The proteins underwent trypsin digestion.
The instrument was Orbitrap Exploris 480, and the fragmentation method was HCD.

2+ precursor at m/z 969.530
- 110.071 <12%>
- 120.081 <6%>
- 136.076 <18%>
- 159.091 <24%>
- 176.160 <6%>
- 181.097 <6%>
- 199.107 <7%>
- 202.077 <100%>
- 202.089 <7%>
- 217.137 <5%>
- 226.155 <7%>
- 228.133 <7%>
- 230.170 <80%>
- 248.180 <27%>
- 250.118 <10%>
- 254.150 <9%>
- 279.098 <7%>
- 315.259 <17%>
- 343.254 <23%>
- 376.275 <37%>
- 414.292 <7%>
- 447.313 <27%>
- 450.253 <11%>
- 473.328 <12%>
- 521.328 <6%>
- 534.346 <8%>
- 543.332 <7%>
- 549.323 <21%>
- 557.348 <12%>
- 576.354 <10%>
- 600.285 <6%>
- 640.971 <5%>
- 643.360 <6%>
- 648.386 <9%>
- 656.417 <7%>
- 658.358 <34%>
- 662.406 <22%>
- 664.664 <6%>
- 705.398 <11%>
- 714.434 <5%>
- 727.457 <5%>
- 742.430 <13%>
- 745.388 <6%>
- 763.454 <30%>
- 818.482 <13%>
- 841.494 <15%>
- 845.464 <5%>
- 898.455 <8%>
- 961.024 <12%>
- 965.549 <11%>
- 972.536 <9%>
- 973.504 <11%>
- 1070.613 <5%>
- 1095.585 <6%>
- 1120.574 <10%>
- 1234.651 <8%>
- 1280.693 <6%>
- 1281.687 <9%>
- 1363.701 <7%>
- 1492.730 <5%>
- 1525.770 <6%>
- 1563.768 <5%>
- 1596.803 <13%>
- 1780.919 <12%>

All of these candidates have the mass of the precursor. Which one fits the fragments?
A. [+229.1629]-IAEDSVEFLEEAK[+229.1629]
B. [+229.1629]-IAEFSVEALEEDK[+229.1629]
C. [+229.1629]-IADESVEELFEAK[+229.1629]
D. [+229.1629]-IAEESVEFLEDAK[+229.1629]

A

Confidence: 99%
Fragment ions: 376.28 y1, 447.31 y2, 576.35 y3, 705.40 y4, 818.48 y5, 965.55 y6, 1280.69 y9, 343.25 b1, 414.29 b2, 543.33 b3, 658.36 b4, 745.39 b5, 973.50 b7, 1120.57 b8, 315.26 a1, 120.08 F immonium, 230.17 whole tag, 1281.69 y9 isotope